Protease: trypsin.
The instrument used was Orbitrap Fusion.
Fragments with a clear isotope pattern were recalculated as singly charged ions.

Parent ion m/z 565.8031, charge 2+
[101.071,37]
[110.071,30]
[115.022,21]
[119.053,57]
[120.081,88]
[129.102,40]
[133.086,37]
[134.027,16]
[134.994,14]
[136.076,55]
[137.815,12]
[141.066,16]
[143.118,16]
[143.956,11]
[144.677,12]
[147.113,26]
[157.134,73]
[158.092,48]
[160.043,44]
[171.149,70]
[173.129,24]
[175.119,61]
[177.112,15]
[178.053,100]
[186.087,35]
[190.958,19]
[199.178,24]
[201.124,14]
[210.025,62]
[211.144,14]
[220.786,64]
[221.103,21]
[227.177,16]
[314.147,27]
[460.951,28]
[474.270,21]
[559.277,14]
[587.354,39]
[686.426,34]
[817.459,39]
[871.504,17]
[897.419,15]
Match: NAQMVLDLAR, 0.99
Chemical formula: C47H83N15O15S | Calculated mass: 1129.5914 Da | Matched intensity: 24% | Observed mass: 1129.592 Da | Order not fixed by the main ion series: N1-A2, D7-A9
Marked peaks: 101.071 is imm(Q); 158.092 is a2; 175.119 is y1; 186.087 is b2; 314.147 is b3; 474.270 is y4; 587.354 is y5; 686.426 is y6; 817.459 is y7